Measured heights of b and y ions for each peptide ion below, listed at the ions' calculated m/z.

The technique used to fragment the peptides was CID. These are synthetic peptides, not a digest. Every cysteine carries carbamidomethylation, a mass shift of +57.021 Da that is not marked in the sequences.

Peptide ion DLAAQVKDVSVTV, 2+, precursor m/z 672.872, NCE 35
219.134 41 y2
300.155 2 b3
318.202 4 y3
371.193 2 b4
405.234 18 y4
470.759 5 b9^2+
487.779 1 y9^2+
499.251 2 b5
504.303 1 y5
514.275 11 b10^2+
523.298 4 y10^2+
558.817 2 y11^2+
563.809 36 b11^2+
598.320 2 b6
614.333 100 b12^2+
615.359 35 y12^2+
619.330 4 y6
841.441 1 b8
940.510 70 b9
974.552 1 y9
1027.542 15 b10
1126.610 98 b11

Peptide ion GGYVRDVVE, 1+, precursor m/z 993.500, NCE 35
377.182 3 b4
533.283 19 b5
617.325 8 y5
648.310 54 b6
716.394 6 y6
747.378 26 b7
846.447 100 b8
879.457 8 y7
936.479 2 y8

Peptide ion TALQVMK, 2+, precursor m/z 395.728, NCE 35
147.113 5 y1
173.092 29 b2
278.153 5 y2
286.176 4 b3
309.686 6 y5^2+
345.204 1 y6^2+
377.222 6 y3
414.235 2 b4
505.280 15 y4
513.303 4 b5
618.364 100 y5
644.344 6 b6
689.401 5 y6

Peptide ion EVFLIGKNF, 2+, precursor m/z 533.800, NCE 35
166.086 7 y1
229.118 6 b2
233.126 1 y4^2+
280.129 8 y2
376.187 9 b3
408.224 6 y3
419.745 9 y7^2+
451.261 7 b8^2+
465.246 100 y4
489.271 17 b4
578.330 37 y5
602.355 31 b5
659.376 4 b6
691.414 14 y6
787.471 8 b7
838.482 18 y7
901.514 15 b8

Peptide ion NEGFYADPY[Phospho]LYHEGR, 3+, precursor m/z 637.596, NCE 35
244.093 9 b2
301.114 7 b3
361.183 1 y3
448.183 7 b4
498.242 3 y4
509.213 2 y7^2+
557.740 25 y8^2+
611.246 9 b5
615.253 16 y9^2+
650.772 14 y10^2+
661.305 2 y5
682.283 3 b6
732.303 63 y11^2+
774.389 2 y6
775.803 2 b12^2+
797.310 3 b7
805.837 18 y12^2+
834.348 100 y13^2+
840.324 2 b13^2+
898.869 3 y14^2+
1114.472 4 y8

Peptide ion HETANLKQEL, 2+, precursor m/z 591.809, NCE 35
261.145 7 y2
267.109 45 b2
368.156 9 b3
372.716 11 y6^2+
389.203 20 y3
397.711 7 b7^2+
439.194 4 b4
458.759 2 y8^2+
461.741 30 b8^2+
517.298 52 y4
523.280 2 y9^2+
526.262 100 b9^2+
553.237 18 b5
630.382 7 y5
666.321 61 b6
744.425 9 y6
794.416 59 b7
815.462 12 y7
916.510 59 y8
922.474 11 b8
1045.552 14 y9

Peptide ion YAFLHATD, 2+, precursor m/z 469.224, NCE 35
134.045 1 y1
235.092 48 y2
306.130 2 y3
352.174 10 y6^2+
382.176 9 b3
402.706 22 b7^2+
443.188 7 y4
495.260 2 b4
556.273 16 y5
632.319 5 b5
703.341 100 y6
774.378 11 y7
804.404 17 b7

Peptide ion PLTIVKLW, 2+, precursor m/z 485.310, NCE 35
205.097 10 y1
211.144 33 b2
312.192 12 b3
318.181 10 y2
383.265 3 b7^2+
425.276 7 b4
436.784 1 y7^2+
446.276 8 y3
524.344 6 b5
545.345 24 y4
652.439 6 b6
658.429 17 y5
759.476 100 y6
765.523 17 b7
872.560 6 y7

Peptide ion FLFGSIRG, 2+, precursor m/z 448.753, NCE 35
261.160 42 b2
318.677 6 y6^2+
345.224 2 y3
375.219 1 y7^2+
408.228 11 b3
411.237 5 b7^2+
432.257 4 y4
489.278 20 y5
552.282 1 b5
636.346 100 y6
749.430 2 y7

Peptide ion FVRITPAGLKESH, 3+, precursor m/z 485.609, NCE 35
156.077 24 y1
243.109 32 y2
247.144 3 b2
250.627 11 y4^2+
258.668 2 b4^2+
307.169 11 y5^2+
309.192 9 b5^2+
335.680 62 y6^2+
357.719 35 b6^2+
371.198 8 y7^2+
372.151 21 y3
393.237 22 b7^2+
403.245 13 b3
419.725 68 y8^2+
421.748 14 b8^2+
470.248 67 y9^2+
478.290 4 b9^2+
500.246 56 y4
516.329 12 b4
526.790 5 y10^2+
542.337 5 b10^2+
604.841 14 y11^2+
606.859 74 b11^2+
613.330 29 y5
617.377 72 b5
650.375 100 b12^2+
654.375 11 y12^2+
670.352 68 y6
714.430 2 b6
741.389 19 y7
785.467 32 b7
838.442 17 y8
842.488 50 b8
939.489 2 y9
955.572 38 b9
1083.667 2 b10

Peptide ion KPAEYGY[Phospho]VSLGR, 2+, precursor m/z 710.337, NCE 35
226.155 22 b2
232.140 6 y2
297.192 5 b3
345.224 8 y3
416.192 2 y7^2+
426.235 10 b4
432.257 12 y4
445.178 8 b7^2+
497.723 5 y8^2+
531.325 19 y5
538.228 2 b9^2+
562.245 3 y9^2+
589.298 19 b5
594.770 3 b10^2+
597.763 6 y10^2+
623.281 3 b11^2+
646.320 91 b6
774.355 11 y6
831.376 39 y7
889.349 7 b7
988.418 10 b8
994.439 51 y8
1075.450 3 b9
1123.482 49 y9
1188.534 12 b10
1194.519 100 y10
1245.555 7 b11
1291.572 22 y11

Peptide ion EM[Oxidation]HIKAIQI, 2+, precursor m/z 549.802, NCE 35
260.160 40 y2
411.763 50 y7^2+
420.226 20 b7^2+
484.255 100 b8^2+
485.281 60 y8^2+
527.228 30 b4
572.377 50 y5
685.461 20 y6
822.520 50 y7
839.444 60 b7

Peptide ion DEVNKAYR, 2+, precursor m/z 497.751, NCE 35
175.119 12 y1
245.077 61 b2
269.161 2 y4^2+
326.182 21 y5^2+
329.164 5 b6^2+
338.182 26 y2
344.145 13 b3
375.716 100 y6^2+
409.219 63 y3
410.695 15 b7^2+
440.238 83 y7^2+
458.188 20 b4
537.314 39 y4
586.283 3 b5
651.357 94 y5
657.320 9 b6
750.426 41 y6
820.384 9 b7